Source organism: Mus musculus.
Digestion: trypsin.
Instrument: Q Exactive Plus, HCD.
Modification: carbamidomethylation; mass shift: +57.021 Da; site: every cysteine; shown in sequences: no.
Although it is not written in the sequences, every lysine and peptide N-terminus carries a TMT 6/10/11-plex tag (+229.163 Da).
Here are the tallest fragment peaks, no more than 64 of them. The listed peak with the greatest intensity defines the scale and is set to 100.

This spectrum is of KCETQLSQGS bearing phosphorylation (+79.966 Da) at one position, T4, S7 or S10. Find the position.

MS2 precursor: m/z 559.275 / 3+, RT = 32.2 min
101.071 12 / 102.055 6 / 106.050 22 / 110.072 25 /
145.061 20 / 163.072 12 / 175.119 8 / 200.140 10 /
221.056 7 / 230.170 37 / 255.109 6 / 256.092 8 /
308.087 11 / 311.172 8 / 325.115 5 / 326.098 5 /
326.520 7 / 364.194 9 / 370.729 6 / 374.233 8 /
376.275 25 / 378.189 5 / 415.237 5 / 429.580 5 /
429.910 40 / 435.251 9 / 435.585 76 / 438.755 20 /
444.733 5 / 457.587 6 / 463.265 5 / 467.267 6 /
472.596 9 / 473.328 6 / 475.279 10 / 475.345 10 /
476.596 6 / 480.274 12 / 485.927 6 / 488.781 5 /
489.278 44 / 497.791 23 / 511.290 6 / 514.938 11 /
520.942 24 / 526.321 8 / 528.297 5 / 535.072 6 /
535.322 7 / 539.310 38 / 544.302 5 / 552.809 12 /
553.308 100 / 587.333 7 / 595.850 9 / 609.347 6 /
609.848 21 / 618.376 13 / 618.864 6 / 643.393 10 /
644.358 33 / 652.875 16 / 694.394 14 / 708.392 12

A fit to b4++ at 489.278, b5++ at 553.308 and b6++ at 609.848 is obtained with S7 and not with T4. S7 accounts for y1+ at 106.050 and y2+ at 163.072, which S10 cannot do. Site assignment: S7 (KCETQLS(ph)QGS).

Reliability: 99%
Fragment ions:
imm Q 101.071
imm E 102.055
y1+ 106.050
y2-H2O+ 145.061
y2+ 163.072
whole tag 230.170
b2++ 374.233
b3++ 438.755
b4-H2O++ 480.274
b4++ 489.278
b5-H2O++ 544.302
b5++ 553.308
b6++ 609.848
b7-H3PO4++ 644.358
b8-H3PO4++ 708.392